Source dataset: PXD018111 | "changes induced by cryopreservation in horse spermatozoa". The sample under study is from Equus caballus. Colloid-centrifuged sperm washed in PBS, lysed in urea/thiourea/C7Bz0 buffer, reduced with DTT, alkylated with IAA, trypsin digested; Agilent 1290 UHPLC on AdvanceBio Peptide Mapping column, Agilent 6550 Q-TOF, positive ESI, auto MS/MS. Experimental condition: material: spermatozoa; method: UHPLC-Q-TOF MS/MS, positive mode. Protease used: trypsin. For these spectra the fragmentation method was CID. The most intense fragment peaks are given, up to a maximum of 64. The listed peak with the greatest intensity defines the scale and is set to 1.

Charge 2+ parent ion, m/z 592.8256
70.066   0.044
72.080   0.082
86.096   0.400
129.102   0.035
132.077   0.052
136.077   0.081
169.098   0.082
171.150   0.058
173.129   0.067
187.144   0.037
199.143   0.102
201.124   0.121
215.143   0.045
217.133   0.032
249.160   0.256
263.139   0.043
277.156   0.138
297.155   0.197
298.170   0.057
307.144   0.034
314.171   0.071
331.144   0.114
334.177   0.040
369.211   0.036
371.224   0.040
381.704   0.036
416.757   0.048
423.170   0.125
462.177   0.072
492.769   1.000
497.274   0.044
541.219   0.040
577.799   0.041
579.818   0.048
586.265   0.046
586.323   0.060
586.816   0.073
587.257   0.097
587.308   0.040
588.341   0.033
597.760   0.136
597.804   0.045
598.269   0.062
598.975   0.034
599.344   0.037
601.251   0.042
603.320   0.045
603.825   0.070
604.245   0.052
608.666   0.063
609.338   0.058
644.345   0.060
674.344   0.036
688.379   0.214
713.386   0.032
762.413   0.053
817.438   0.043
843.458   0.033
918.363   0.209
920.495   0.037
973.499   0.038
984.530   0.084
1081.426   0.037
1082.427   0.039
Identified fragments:
688.379	y6
984.530	y9 +PAQ
492.769	y9^2
201.124	b2 +SL
369.211	b4 +PA
497.274	b5 +Q
173.129	a2
297.155	int(PAQ)
70.066	imm(P)
72.080	imm(V)
86.096	imm(L/I)
Proposed sequence: SLPAQPVMVSR, 0.80
Observed mass: 1183.637 Da